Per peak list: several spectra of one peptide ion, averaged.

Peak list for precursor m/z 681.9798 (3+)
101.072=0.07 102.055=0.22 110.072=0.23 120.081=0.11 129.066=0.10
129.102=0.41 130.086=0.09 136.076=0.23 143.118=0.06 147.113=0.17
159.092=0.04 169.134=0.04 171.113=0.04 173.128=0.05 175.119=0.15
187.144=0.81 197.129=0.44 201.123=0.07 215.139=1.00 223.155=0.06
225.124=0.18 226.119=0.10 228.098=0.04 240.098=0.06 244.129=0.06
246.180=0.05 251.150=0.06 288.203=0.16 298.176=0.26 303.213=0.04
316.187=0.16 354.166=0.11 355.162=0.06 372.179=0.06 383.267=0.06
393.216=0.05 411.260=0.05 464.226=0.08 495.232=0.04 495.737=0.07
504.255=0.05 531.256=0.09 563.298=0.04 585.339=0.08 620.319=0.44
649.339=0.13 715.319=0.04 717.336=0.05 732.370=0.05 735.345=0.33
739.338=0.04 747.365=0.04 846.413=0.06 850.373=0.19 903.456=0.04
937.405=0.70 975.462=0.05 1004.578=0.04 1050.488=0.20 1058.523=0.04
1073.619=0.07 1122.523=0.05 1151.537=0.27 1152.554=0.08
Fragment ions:
  147.113 y1 +K
  246.180 y2 +V
  393.216 y3 +M[+15.9949]
  649.339 y6 +GAQ
  372.179 b3 +EIE
  129.102 y1-H2O
  130.086 y1-NH3
  504.255 y4-NH3
  585.339 y6-CH4SO
  732.370 y7-CH4SO
  225.124 b2-H2O
  354.166 b3-H2O
  102.055 a1
  215.139 a2
  101.072 imm(Q)
  120.081 imm(F)
Possible peptides:
1. EIELEDKFEN[+0.9840]M[+15.9949]GAQM[+15.9949]VK	highly likely
Elemental formula: C86H138N20O33S2
Theoretical neutral mass: 2042.9177 Da
Bond coverage: 5 of 16
Protein match: Chaperonin GroEL (groEL, P0A6F5)
Position in protein: 59-75
Organism: Escherichia coli
Order taken from the database: E1-E3, L4-M11, G12-Q14

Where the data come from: Source species: Escherichia coli. Peptides were fragmented with HCD.